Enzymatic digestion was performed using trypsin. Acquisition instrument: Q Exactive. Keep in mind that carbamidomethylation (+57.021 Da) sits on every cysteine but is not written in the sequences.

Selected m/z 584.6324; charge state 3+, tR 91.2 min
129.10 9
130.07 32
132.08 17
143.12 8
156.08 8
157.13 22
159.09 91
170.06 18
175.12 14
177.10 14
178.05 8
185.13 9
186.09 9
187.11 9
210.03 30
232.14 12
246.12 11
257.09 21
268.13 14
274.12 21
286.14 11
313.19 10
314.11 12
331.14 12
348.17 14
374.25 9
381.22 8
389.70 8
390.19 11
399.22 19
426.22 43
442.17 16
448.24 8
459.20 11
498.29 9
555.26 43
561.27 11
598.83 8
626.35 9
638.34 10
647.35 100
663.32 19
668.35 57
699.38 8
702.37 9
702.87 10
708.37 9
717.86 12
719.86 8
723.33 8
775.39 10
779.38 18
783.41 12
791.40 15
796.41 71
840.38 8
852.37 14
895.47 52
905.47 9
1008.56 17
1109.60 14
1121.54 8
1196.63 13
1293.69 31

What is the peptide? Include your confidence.
WSGQPSTLVQLEGHGR
Certainty: confident, 99%
Other contenders: none close

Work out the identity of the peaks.
immonium W 159.09
y1 175.12
int. GQ 186.09
y2 232.14
a2 246.12
b2 274.12
b3 331.14
y7-H2O 2+ 389.70
y7-NH3 2+ 390.19
int. PSTL 399.22
y4 426.22
b4-NH3 442.17
y8 2+ 448.24
b4 459.20
int. PSTLV 498.29
y11 2+ 598.83
int. PSTLVQ 626.35
y12-H2O 2+ 638.34
y12 2+ 647.35
y6 668.35
y13-H2O 2+ 702.37
y13-NH3 2+ 702.87
y7-NH3 779.38
y15 2+ 783.41
y7 796.41
b8-NH3 840.38
y8 895.47
y9 1008.56
y10 1109.60
y11 1196.63
y12 1293.69

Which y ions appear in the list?
y1, y2, y4, y6, y7, y8, y9, y10, y11, y12 and y15.

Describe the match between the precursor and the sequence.
We calculate m/z 584.6323, so the error is +0.2 ppm.

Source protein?
PvdL (pvdL, Q9I157), residues 3042 to 3057.